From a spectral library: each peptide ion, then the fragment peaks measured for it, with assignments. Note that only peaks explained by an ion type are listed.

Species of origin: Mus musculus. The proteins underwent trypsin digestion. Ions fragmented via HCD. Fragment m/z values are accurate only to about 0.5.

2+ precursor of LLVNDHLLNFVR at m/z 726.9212
BEGIN PEAKS
120.10 (23) F immonium
175.12 (35) y1
199.16 (74) a2
227.14 (100) b2
274.09 (11) y2
326.18 (18) b3
421.20 (19) y3
440.24 (11) b4
449.90 (38) y7++
507.33 (12) y8++
535.22 (35) y4
555.12 (13) b5
564.54 (98) y9++
613.73 (73) y10++
648.39 (59) y5
649.35 (27) y5 M+1
661.34 (11) y11-H2O++
664.28 (14) a6
670.38 (50) y11++
692.28 (28) b6
718.17 (86) precursor-H2O++
761.35 (49) y6
762.47 (27) y6 M+1
777.51 (11) a7
805.31 (29) b7
806.35 (14) b7 M+1
898.41 (47) y7
1013.42 (15) y8
END PEAKS
Confidence: 99%

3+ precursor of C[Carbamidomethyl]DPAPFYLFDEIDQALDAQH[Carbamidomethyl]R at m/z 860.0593
BEGIN PEAKS
120.15 (18) F immonium
133.16 (28) a1
136.06 (22) Y immonium
157.11 (23) y1-H2O
175.12 (36) y1
248.15 (25) a2
276.11 (100) b2
373.17 (75) b3
444.19 (50) b4
498.27 (22) y8++
568.23 (53) y4
683.25 (45) y5
712.72 (88) y17+++
734.47 (42) y12++
796.37 (30) y6
808.13 (78) y13++
864.43 (45) y14++
867.34 (39) y7
868.36 (25) y7 M+1
946.10 (76) y15++
END PEAKS
Confidence: 85%